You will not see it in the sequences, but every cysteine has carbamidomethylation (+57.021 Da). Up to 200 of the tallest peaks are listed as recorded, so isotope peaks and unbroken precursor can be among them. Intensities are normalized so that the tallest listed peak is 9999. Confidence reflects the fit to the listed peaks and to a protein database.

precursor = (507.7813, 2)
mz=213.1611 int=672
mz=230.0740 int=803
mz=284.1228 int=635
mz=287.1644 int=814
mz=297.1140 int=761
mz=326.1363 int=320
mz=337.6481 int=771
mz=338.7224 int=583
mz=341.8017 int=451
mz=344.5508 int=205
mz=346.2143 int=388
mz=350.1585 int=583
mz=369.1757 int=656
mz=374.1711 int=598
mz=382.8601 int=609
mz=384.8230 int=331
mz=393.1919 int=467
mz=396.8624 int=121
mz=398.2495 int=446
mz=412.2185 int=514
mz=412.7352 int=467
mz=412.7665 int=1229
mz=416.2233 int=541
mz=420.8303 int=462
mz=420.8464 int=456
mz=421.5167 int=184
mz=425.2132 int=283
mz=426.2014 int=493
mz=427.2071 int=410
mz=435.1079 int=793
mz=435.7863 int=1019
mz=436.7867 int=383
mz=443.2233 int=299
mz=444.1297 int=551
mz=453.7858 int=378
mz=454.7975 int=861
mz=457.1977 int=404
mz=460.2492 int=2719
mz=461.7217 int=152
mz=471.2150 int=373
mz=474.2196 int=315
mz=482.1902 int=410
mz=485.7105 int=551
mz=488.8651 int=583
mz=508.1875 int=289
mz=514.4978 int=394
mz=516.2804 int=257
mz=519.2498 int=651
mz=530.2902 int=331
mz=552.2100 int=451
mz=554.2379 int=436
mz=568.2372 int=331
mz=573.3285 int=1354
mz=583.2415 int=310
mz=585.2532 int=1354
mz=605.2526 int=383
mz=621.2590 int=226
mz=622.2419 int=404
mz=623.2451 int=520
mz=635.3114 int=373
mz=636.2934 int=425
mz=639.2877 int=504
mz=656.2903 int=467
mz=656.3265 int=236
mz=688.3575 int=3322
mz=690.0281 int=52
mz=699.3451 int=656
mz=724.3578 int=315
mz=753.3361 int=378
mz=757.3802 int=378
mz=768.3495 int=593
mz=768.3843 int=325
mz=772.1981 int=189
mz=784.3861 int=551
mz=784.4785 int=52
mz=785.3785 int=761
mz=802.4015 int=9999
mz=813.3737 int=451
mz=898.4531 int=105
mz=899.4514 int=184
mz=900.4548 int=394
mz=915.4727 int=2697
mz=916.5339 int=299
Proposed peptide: VLNDINQAK
P(correct): 0.99
Other candidates: none in contention
PTMs: none
Chemical formula: C43H75N13O15
Calculated monoisotopic mass: 1013.5506 Da
Matched intensity: 45%
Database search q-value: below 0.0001
Protein match: Peroxisomal carnitine O-octanoyltransferase (CROT, O19094)
Organism: Bos taurus
Neutral mass: 1013.548 Da
Peaks accounted for:
mz,ion
213.1611,b2
230.0740,int ND
287.1644,y5++
346.2143,y3
393.1919,y7-NH3++
443.2233,y4-NH3
460.2492,y4
471.2150,int DINQ
573.3285,y5
688.3575,y6
784.3861,y7-H2O
785.3785,y7-NH3
802.4015,y7
898.4531,y8-NH3
915.4727,y8

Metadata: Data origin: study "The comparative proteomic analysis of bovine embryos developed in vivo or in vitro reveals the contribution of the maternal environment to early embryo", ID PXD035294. Derived from Bos taurus. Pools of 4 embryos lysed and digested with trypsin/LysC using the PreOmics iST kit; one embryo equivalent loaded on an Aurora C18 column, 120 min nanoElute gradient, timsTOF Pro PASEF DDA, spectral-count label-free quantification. Enzyme: trypsin. Instrument for these spectra: timsTOF.